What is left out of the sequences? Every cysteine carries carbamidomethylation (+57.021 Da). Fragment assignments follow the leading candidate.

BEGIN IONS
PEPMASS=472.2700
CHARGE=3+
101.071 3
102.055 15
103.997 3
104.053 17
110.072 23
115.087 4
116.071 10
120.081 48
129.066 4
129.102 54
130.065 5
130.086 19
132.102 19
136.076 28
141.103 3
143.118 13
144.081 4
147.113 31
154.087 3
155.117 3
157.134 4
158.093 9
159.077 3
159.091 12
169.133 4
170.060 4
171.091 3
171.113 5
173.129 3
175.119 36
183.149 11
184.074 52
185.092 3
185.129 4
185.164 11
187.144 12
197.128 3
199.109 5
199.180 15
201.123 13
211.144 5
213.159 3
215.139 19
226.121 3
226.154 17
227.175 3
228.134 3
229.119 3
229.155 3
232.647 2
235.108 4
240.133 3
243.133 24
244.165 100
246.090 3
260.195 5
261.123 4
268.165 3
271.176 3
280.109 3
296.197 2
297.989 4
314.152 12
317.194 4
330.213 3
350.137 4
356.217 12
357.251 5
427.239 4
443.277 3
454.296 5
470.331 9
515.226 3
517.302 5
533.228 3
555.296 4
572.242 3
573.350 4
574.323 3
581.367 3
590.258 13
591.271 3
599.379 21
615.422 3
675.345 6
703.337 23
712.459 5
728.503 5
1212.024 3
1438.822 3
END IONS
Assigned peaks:
y1 +K 147.113
y2 +P 244.165
y3 +L 357.251
y4 +L 470.331
y5 +E 599.379
y6 +I 712.459
b6 590.258
b7 +L 703.337
y1-H2O 129.102
y1-NH3 130.086
y2-H2O 226.154
y5-H2O 581.367
b2-NH3 199.109
b5-H2O 515.226
b6-H2O 572.242
a7 675.345
int(LIE) 356.217
imm(E) 102.055
imm(M) 104.053
Matches:
1) KSAMDGLIELLPK (confident, 99%)
PTMs: none; Elemental formula: C63H111N15O19S; Calculated mass: 1413.7901 Da; Error: -1.4 ppm; Intensity explained: 40%; Cleavages seen: 7 of 12; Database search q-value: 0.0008; Source protein: Formin binding protein (NCU03062, Q7SD01); Position in protein: 334-346; Protein's organism: Neurospora crassa; Measured neutral mass: 1413.788 Da

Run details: The sample was sourced from Neurospora crassa. Sample conditions: strain: FGSC 2489; genotype: wild type; medium: Vogel's salts, pre-grown on 2% sucrose; treatment: glucomannodextrins; dose: 2 mM; time: 2 minute. The digesting enzyme was trypsin. Spectra from Q Exactive.